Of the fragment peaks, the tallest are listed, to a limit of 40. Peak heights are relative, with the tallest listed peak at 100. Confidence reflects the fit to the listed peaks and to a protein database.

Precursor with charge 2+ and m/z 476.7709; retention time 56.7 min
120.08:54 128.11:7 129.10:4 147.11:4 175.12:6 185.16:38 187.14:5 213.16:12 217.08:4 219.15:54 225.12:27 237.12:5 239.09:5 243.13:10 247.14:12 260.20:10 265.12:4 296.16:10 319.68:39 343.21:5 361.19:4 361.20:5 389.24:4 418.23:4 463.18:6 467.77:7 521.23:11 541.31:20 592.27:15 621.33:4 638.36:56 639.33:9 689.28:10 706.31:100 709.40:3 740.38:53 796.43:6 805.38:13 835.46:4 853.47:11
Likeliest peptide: VLTYSELK
Estimated confidence: very strong, 99%
Not ruled out: none found
Chemical formula: C44H73N9O14
Precursor error: -0.5 ppm
Intensity explained: 24%
Backbone bonds with an ion: 6 of 7
Measured neutral mass: 951.527 Da
Order not shown by the fragments: Y4-S5
Marked peaks:
* 129.10 = y1-H2O
* 147.11 = y1
* 185.16 = a2
* 213.16 = b2
* 260.20 = y2
* 389.24 = y3
* 418.23 = y7-H2O++
* 467.77 = p-H2O++
* 639.33 = y5
* 740.38 = y6
* 835.46 = y7-H2O
* 853.47 = y7

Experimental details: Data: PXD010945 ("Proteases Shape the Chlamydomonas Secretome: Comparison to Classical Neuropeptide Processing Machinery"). Biological source: Chlamydomonas reinhardtii. Sample conditions: material: soluble secretome of mating gametes; extract: SDS-PAGE gel slice, tryptic digest. Digestion enzyme: trypsin. Mass spectrometer: Orbitrap Fusion.